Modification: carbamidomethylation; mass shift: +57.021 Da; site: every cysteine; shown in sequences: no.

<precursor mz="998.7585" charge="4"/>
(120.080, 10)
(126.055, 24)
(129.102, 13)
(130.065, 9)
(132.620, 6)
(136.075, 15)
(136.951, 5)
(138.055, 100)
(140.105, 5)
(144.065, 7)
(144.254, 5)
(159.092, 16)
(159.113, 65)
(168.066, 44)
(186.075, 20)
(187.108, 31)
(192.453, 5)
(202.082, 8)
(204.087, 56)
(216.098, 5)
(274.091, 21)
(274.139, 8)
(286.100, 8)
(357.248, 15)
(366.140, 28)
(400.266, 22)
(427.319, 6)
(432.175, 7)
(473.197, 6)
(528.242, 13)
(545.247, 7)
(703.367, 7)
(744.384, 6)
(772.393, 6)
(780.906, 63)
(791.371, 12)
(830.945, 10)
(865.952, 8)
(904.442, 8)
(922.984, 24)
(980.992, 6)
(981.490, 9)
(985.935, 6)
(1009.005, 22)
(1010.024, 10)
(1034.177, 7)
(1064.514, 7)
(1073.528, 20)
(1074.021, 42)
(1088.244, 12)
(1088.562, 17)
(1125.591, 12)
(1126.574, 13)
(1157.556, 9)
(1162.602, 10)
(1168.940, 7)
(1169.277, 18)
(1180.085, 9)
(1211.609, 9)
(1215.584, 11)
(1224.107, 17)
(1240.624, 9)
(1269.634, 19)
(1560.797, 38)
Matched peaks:
ion	m/z
Imm-F	120.080
y1-H2O	129.102
a2	159.113
b2	187.108
b3	274.139
y3	357.248
int. SSEQ	432.175
y13-NH3(2+)	772.393
y13(2+)	780.906
y15(2+)	865.952
y16(2+)	922.984
y18(2+)	1009.005
y19-H2O(2+)	1064.514
y19(2+)	1073.528
y19(2+) M+1	1074.021
y30(3+)	1125.591
y21(2+)	1180.085
y13	1560.797
Match: SVSSEQLAQFRSLLSNVEGDNAVPMQHNNRPTQPLK
Assignment confidence: 0.90
Molecular formula: C169H275N53O57S | Intensity explained: 37% | Protein match: Carbonic anhydrase 1 (CA1, P00915) | Organism: Homo sapiens | Measured neutral mass: 3991.005 Da | Stretches of unproven order: S1-V2, S4-Q6, L7-S15, N16-V17, G19-D20, A22-V23, P24-Q33, P34-K36

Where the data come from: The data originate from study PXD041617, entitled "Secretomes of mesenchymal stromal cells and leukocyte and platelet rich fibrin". Sample origin: Homo sapiens. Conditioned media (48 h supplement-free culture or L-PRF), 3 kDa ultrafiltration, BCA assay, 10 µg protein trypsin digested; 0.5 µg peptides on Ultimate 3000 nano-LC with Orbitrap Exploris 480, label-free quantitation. Sample details: material: L-PRF conditioned medium; extract: conditioned medium, 3 kDa ultrafiltration. Digest: trypsin. Peptide fragmentation: HCD.